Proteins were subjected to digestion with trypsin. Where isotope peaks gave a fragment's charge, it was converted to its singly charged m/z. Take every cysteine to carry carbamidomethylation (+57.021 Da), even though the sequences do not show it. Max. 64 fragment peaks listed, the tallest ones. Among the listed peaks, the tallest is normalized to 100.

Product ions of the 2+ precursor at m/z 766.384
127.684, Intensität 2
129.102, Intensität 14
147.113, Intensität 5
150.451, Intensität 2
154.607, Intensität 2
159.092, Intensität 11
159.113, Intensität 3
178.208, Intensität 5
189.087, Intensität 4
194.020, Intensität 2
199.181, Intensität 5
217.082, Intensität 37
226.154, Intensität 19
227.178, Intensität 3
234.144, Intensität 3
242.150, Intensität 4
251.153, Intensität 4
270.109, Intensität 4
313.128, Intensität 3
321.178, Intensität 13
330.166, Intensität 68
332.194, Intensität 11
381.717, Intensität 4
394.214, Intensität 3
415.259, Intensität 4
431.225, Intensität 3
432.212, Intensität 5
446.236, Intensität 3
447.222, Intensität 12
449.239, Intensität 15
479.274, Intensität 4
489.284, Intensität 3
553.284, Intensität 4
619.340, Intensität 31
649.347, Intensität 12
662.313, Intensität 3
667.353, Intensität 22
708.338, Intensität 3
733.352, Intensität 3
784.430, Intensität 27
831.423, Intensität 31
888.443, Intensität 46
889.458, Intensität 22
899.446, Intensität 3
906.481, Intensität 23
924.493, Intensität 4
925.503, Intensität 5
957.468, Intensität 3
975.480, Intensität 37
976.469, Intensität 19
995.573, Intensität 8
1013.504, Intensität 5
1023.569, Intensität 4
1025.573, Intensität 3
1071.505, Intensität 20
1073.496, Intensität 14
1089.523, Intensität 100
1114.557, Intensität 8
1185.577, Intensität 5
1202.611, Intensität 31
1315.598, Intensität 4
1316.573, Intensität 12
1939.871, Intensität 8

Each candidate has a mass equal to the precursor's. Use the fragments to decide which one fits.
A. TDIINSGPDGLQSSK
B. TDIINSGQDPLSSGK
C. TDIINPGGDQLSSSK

Option A. b and y ion matches: 12 for A, 8 for B and 9 for C.

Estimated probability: 99%
Fragment annotation: y11 = 1089.52; b3 = 330.17; y9 = 888.44; y10 = 975.48; b2 = 217.08; y12 = 1202.61; y8 = 831.42; y6 = 619.34; y11-18 = 1071.51; y4 = 449.24; y1-18 = 129.10; y3 = 321.18; y13-18^2+ = 649.35; y12-17 = 1185.58; y4-17 = 432.21; y1 = 147.11; int II-28 = 199.18; int GPD = 270.11; a2 = 189.09; int LQ = 242.15; y2 = 234.14; y10-18 = 957.47; int II = 227.18; y4-18 = 431.23